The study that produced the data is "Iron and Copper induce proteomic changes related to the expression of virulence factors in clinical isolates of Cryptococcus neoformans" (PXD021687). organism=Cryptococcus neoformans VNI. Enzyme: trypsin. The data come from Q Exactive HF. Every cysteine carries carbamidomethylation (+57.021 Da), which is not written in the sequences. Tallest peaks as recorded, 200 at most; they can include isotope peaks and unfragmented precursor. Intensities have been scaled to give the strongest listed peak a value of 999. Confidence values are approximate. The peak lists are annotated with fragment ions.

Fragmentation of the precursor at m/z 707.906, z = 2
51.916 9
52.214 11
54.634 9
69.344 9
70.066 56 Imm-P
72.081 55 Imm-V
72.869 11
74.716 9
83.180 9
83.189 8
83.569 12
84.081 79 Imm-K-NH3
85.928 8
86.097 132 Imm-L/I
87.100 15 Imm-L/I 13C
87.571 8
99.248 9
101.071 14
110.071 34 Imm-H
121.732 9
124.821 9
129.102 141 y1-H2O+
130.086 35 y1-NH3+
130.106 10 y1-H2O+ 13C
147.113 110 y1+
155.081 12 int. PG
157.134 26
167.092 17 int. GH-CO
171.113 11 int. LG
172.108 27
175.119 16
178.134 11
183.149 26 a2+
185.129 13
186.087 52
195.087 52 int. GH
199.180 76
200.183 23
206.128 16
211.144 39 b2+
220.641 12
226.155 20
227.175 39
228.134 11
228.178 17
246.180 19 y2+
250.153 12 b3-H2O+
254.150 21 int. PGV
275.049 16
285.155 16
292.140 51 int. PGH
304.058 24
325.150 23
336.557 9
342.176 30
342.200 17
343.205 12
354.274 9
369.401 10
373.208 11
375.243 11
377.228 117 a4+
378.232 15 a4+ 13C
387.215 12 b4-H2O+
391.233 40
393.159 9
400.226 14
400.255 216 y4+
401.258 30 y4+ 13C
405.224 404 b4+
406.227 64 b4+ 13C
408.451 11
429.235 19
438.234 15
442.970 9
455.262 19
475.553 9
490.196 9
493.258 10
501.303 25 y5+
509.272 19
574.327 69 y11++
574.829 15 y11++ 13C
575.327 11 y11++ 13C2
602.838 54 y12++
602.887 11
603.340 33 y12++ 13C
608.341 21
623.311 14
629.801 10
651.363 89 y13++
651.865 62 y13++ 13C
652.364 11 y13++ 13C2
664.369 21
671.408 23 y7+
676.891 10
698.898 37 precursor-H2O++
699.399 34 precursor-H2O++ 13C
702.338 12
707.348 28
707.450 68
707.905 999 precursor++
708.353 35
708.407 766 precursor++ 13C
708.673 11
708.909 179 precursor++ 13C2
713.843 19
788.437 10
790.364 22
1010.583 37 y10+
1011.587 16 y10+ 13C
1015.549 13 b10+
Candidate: LPGHPELGLTPGVK (confidence 0.99)
PTMs: none | Cleavages seen: 9 of 13 | Source protein: Transketolase (CNAG_00866, J9VRL7) | Protein positions: 135-148 | Organism: Cryptococcus neoformans | Neutral mass: 1413.797 Da